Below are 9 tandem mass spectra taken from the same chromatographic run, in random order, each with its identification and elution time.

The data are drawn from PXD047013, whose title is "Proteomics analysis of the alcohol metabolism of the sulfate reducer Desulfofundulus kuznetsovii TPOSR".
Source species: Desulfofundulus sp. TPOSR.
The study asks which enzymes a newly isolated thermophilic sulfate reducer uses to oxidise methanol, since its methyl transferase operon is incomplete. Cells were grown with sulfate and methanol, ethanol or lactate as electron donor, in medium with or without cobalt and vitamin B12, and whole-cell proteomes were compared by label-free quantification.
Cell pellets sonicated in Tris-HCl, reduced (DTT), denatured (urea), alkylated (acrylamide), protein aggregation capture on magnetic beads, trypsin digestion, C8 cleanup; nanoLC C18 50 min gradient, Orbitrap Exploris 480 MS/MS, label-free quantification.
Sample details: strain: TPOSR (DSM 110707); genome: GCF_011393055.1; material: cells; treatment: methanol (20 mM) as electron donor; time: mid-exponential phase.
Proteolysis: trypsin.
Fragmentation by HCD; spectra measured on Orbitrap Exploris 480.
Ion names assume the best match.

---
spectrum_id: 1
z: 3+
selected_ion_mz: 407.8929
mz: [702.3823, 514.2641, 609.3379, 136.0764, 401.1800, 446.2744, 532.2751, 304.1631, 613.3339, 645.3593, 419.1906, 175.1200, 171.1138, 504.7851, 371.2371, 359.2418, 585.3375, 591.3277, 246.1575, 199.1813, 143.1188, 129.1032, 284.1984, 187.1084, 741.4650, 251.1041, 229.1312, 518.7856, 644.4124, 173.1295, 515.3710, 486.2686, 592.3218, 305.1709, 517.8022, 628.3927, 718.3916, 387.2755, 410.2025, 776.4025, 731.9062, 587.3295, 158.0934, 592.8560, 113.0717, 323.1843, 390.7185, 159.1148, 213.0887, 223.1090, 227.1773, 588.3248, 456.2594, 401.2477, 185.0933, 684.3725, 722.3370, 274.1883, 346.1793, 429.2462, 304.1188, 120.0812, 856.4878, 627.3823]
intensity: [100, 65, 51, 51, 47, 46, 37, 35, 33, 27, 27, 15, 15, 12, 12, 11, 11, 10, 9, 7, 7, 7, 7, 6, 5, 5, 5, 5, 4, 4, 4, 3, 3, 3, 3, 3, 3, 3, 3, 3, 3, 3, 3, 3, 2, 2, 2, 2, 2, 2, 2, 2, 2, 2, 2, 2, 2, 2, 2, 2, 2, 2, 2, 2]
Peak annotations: 136.08 (immonium Y); 158.09 (y1-NH3); 175.12 (y1); 223.11 (int YS-CO); 229.13 (y2-NH3); 246.16 (y2); 251.10 (int YS); 305.17 (y5++); 359.24 (y3); 401.18 (b3); 429.25 (y4-NH3); 446.27 (y4); 486.27 (a4); 514.26 (b4); 585.34 (a5); 591.33 (y5-H2O); 609.34 (y5); 613.33 (b5); 776.40 (b6)
Suggested sequence: REDLVYSIAR (99%)
RT: 20.7 min

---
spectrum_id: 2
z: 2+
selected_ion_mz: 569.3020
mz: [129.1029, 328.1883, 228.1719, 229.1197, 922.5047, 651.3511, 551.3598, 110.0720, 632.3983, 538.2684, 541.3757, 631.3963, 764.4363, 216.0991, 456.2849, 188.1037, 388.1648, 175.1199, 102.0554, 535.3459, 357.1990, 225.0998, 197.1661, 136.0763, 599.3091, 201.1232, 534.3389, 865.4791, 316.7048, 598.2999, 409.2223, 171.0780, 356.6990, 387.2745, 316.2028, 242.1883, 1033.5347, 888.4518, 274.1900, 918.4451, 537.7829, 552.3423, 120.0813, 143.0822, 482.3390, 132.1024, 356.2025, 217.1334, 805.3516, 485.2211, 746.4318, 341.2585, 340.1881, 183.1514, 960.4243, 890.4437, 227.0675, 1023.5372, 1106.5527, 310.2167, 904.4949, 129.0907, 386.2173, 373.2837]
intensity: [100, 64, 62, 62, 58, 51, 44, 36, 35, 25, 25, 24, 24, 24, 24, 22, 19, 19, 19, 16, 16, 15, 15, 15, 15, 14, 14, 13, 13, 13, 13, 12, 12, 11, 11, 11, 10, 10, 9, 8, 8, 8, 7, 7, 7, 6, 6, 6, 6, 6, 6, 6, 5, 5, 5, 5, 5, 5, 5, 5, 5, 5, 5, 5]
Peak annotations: 102.06 (immonium E); 120.08 (immonium F); 175.12 (y1); 188.10 (a2); 216.10 (b2); 409.22 (y3); 538.27 (y4); 651.35 (y5); 746.43 (y6-H2O); 764.44 (y6); 865.48 (y7); 904.49 (y8-H2O); 922.50 (y8)
Suggested sequence: NTGTLLESFR (99%)
RT: 29.5 min

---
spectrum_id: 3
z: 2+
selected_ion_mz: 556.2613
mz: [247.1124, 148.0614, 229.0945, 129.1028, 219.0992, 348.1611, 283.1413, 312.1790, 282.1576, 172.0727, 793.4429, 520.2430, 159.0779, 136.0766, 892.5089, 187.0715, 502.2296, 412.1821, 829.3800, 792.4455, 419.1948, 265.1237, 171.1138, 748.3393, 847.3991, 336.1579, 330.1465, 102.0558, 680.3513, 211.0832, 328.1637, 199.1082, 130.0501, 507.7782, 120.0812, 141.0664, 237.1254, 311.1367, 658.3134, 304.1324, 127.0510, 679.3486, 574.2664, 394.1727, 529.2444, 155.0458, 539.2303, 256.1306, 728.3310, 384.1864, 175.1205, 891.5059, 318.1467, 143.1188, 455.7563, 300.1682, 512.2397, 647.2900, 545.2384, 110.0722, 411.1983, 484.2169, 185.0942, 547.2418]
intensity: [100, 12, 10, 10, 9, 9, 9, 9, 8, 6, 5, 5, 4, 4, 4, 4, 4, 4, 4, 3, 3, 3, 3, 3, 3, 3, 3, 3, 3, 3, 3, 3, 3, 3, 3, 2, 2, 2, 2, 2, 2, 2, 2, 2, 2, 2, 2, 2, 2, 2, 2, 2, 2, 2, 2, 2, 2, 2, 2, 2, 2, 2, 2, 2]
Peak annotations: 136.08 (immonium Y); 155.05 (b2-NH3); 171.11 (int TP-CO); 172.07 (b2); 199.11 (int TP); 211.08 (b3-H2O); 229.09 (b3); 247.11 (y2); 300.17 (a4); 311.14 (b4-NH3); 318.15 (int TYA-H2O); 328.16 (b4); 330.15 (y3-H2O); 336.16 (int TYA); 348.16 (y3); 411.20 (b5-H2O); 412.18 (b5-NH3); 520.24 (y5); 574.27 (b6-H2O); 847.40 (b9-H2O)
Suggested sequence: GNGVTYATTPM (99%)
RT: 23.3 min

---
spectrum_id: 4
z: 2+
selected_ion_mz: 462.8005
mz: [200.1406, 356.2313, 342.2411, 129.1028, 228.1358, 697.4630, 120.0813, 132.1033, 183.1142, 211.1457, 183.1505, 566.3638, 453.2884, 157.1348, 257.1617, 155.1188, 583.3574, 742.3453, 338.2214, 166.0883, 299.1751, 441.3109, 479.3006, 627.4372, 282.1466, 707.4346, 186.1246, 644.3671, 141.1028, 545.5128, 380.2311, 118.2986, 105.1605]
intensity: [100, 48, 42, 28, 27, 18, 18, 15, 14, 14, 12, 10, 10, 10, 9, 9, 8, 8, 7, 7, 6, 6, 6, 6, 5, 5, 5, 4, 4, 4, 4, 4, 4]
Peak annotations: 132.10 (y1); 183.15 (int PI-CO); 186.12 (int GK); 200.14 (a2); 211.15 (int PI); 228.14 (b2); 257.16 (int AGK); 282.15 (b3-NH3); 299.18 (b3); 342.24 (y3); 356.23 (int AGKV); 441.31 (y4); 583.36 (b6); 697.46 (y7)
Suggested sequence: NLAGKVPIL (98%)
RT: 28.2 min

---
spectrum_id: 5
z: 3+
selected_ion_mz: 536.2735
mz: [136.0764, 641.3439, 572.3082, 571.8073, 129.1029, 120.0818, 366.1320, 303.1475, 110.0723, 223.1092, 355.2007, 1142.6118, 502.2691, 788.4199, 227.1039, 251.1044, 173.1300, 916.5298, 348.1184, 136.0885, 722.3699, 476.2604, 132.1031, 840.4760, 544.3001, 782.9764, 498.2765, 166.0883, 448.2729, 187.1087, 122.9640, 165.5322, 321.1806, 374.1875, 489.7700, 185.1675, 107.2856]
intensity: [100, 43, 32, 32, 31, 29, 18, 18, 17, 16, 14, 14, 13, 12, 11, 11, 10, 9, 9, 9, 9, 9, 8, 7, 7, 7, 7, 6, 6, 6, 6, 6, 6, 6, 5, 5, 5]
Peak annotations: 110.07 (immonium H); 120.08 (immonium F); 136.08 (immonium Y); 166.09 (y1); 223.11 (a2); 227.10 (int PE); 251.10 (b2); 303.15 (y2); 321.18 (y6++); 348.12 (b3-H2O); 355.20 (int PEK); 366.13 (b3); 374.19 (y3); 502.27 (int PEKF); 544.30 (y5); 571.81 (y10++); 572.31 (y10++ isotope); 641.34 (y6); 722.37 (y13++); 788.42 (y7); 1142.61 (y10)
Suggested sequence: YSDVPEKFPGIAHF (99%)
RT: 30.2 min

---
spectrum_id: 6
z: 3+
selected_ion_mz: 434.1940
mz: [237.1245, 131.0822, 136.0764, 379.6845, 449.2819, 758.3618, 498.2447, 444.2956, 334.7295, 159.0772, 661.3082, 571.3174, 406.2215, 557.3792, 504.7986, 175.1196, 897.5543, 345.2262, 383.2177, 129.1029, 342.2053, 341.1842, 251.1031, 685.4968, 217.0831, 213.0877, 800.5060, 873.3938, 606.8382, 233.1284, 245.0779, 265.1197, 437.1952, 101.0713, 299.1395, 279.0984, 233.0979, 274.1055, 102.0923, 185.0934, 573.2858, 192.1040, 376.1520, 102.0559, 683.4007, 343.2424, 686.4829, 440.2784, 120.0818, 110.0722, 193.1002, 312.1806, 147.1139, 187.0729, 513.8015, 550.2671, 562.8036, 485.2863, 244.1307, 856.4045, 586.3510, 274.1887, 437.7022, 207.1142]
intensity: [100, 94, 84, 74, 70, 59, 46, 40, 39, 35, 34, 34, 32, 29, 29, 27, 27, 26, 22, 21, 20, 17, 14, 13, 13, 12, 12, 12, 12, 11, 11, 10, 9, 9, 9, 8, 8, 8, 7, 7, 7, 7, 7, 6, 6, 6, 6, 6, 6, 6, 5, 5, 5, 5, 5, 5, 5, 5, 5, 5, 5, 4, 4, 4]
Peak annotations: 110.07 (immonium H); 136.08 (immonium Y); 175.12 (y1); 237.12 (a2); 265.12 (b2); 312.18 (y2); 376.15 (int YDP); 379.68 (y6++); 383.22 (y3); 437.20 (y7++); 498.24 (y4); 661.31 (y5); 758.36 (y6); 873.39 (y7)
Suggested sequence: TYYDPYDAHR (99%)
RT: 16.3 min

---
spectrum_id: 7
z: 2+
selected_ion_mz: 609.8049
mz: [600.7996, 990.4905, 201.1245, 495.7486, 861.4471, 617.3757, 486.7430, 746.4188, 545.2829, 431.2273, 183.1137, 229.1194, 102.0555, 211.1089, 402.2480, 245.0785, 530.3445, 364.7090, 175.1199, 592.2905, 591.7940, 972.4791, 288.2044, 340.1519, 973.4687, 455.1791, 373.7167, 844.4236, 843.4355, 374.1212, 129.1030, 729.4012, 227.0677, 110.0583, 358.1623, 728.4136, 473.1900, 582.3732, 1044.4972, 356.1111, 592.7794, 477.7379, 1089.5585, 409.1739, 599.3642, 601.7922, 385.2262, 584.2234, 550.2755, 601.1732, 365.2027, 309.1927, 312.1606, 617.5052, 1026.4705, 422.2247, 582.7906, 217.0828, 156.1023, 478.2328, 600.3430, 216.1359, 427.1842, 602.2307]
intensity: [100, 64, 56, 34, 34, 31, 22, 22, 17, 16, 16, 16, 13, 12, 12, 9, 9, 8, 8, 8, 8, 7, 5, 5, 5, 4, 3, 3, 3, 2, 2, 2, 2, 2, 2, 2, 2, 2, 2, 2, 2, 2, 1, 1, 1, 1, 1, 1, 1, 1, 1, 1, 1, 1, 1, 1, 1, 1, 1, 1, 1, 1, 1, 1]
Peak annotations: 102.06 (a1); 175.12 (y1); 201.12 (a2); 211.11 (b2-H2O); 216.14 (int SK); 217.08 (int ES); 227.07 (int ED-H2O); 229.12 (b2); 245.08 (int ED); 288.20 (y2); 309.19 (y5++); 340.15 (b3-H2O); 356.11 (int EDE-H2O); 358.16 (b3); 364.71 (y6-H2O++); 365.20 (y6-NH3++); 373.72 (y6++); 374.12 (int EDE); 402.25 (y3); 422.22 (y7-H2O++); 431.23 (y7++); 455.18 (b4-H2O); 473.19 (b4); 486.74 (y8-H2O++); 495.75 (y8++); 530.34 (y4); 545.28 (y9++); 584.22 (b5-H2O); 599.36 (y5-H2O); 600.80 (precursor-H2O++); 602.23 (b5); 617.38 (y5); 728.41 (y6-H2O); 746.42 (y6); 843.44 (y7-H2O); 844.42 (y7-NH3); 861.45 (y7); 972.48 (y8-H2O); 973.47 (y8-NH3); 990.49 (y8); 1026.47 (b9-H2O); 1044.50 (b9); 1089.56 (y9)
Suggested sequence: EVEDESKNLR (99%)
RT: 9.4 min

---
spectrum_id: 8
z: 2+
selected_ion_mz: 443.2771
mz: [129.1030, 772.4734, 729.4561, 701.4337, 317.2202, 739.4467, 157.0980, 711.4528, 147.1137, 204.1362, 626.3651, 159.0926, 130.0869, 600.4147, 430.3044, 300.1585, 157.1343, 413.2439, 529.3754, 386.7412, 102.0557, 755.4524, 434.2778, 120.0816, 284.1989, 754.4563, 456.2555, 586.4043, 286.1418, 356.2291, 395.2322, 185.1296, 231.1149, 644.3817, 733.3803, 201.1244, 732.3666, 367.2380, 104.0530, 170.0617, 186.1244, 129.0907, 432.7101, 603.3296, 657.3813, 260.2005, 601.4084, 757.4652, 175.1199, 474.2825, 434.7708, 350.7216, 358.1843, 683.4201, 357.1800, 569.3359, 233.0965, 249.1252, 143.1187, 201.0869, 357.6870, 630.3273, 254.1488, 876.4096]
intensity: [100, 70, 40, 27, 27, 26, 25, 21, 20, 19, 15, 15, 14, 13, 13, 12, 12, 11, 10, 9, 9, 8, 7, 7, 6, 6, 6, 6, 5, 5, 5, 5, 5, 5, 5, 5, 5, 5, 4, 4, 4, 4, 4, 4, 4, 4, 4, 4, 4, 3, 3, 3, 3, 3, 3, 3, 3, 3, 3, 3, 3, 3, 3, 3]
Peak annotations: 102.06 (immonium E); 129.10 (a2); 130.09 (y1-NH3); 147.11 (y1); 157.10 (b2); 186.12 (y2-H2O); 201.09 (int EA); 204.14 (y2); 284.20 (int AVI); 286.14 (b3); 300.16 (int VEA); 317.22 (y3); 356.23 (y7-H2O++); 357.18 (b4); 413.24 (int EAVI); 430.30 (y4); 434.28 (precursor-H2O++); 434.77 (precursor-NH3++); 456.26 (b5); 529.38 (y5); 569.34 (b6); 600.41 (y6); 711.45 (y7-H2O); 729.46 (y7); 739.45 (b8)
Suggested sequence: GVEAVIIGK (99%)
RT: 22.0 min

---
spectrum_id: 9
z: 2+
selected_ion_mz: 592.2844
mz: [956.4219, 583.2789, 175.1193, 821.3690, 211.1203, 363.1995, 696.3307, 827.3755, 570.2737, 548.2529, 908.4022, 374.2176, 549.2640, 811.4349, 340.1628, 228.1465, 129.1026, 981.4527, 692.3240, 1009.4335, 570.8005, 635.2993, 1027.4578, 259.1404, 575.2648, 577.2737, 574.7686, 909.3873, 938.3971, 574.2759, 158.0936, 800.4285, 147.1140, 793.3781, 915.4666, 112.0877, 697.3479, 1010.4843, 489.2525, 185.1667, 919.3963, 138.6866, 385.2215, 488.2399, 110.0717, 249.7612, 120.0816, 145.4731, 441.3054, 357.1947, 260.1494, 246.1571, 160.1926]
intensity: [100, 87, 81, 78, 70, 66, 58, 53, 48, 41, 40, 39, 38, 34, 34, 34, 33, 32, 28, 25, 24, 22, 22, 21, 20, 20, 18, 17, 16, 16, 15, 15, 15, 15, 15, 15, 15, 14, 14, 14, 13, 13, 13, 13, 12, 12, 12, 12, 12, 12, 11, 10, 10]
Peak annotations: 112.09 (immonium R-NH3); 120.08 (immonium F); 158.09 (y1-NH3); 175.12 (y1); 211.12 (b2-NH3); 228.15 (b2); 259.14 (y2-NH3); 340.16 (b3-NH3); 357.19 (b3); 363.20 (y3); 548.25 (y9-NH3++); 549.26 (y5); 583.28 (precursor-H2O++); 635.30 (b5); 692.32 (b6); 696.33 (y6); 821.37 (b7); 827.38 (y7); 908.40 (b8); 938.40 (y8-H2O); 956.42 (y8); 981.45 (a9); 1009.43 (b9)
Suggested sequence: AREMFGESTR (99%)
RT: 12.8 min